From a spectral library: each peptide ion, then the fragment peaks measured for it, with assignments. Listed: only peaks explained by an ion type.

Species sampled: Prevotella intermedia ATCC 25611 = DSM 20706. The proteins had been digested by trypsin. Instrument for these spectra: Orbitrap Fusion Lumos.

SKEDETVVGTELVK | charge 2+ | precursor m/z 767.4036
102.055|3 imm(E)
129.102|100 y1-H2O+
130.086|10 y1-NH3+
147.112|21 y1+
198.123|11 b2-H2O+
199.107|6 b2-NH3+
216.134|47 b2+
228.170|2 y2-H2O+
231.097|2 ET internal
243.133|3 EL internal
246.181|18 y2+
270.108|3 GTE-H2O internal
288.119|6 GTE internal
327.166|11 b3-H2O+
328.114|3 DET-H2O internal
345.177|23 b3+
346.125|3 DET internal
356.108|2 EDE-H2O internal
359.265|13 y3+
374.119|4 EDE internal
387.187|5 VGTE internal
401.203|8 GTEL internal
445.193|3 DETV internal
460.204|14 b4+
475.169|2 EDET internal
488.308|9 y4+
502.215|2 KEDE internal
514.750|3 b10-H2O++
561.251|4 a5+
571.236|5 b5-H2O+
571.345|4 y5-H2O+
579.269|4 b11-H2O++
589.247|10 b5+
589.355|8 y5+
628.367|2 y6-H2O+
646.377|44 y6+
672.282|7 b6-H2O+
690.294|8 b6+
723.887|9 y13++
745.445|45 y7+
758.398|10 precursor-H2O++
761.366|4 a7+
771.351|10 b7-H2O+
789.362|18 b7+
844.513|22 y8+
870.419|5 b8-H2O+
888.430|13 b8+
945.454|4 b9+
945.560|30 y9+
1028.488|2 b10-H2O+
1046.499|3 b10+
1056.591|3 y10-H2O+
1074.603|15 y10+
1157.533|7 b11-H2O+
1172.605|2 y11-NH3+
1175.540|14 b11+
1189.628|32 y11+
1270.611|3 b12-H2O+
1288.625|7 b12+
1300.659|9 y12-H2O+
1318.671|46 y12+
1387.683|2 b13+
1388.684|2 b13+ 13C
How sure: 0.99

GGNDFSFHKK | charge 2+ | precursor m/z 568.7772
84.080|18 imm(K-NH3)
87.055|12 a2+
110.071|14 imm(H)
115.050|9 b2+
120.080|9 imm(F)
129.102|100 y1-H2O+
130.086|21 y1-NH3+
147.112|39 y1+
229.092|11 b3+
275.207|13 y2+
344.120|17 b4+
372.166|8 SFH internal
397.222|5 y6++
412.267|14 y3+
454.735|6 y7++
500.259|8 SFHK internal
503.243|6 y8-NH3++
511.761|15 y8++
531.751|6 y9-NH3++
540.266|7 y9++
559.333|7 y4+
559.766|6 precursor-H2O++
646.366|30 y5+
793.434|27 y6+
908.461|17 y7+
990.435|6 b9+
How sure: 0.99

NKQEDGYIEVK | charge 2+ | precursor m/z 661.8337
101.071|9 imm(Q)
102.055|10 imm(E)
129.102|100 y1-H2O+
130.086|14 y1-NH3+
136.076|21 imm(Y)
147.113|37 y1+
225.135|13 b2-H2O+
226.119|27 b2-NH3+
243.146|20 b2+
246.182|34 y2+
336.122|6 DGY internal
357.213|11 y3-H2O+
371.205|16 b3+
375.225|15 y3+
488.308|12 y4+
500.248|7 b4+
604.811|12 y10++
653.327|13 precursor-NH3++
708.396|23 y6+
823.423|12 y7+
952.467|27 y8+
1062.516|13 y9-H2O+
1063.505|19 y9-NH3+
1080.526|34 y9+
How sure: 0.99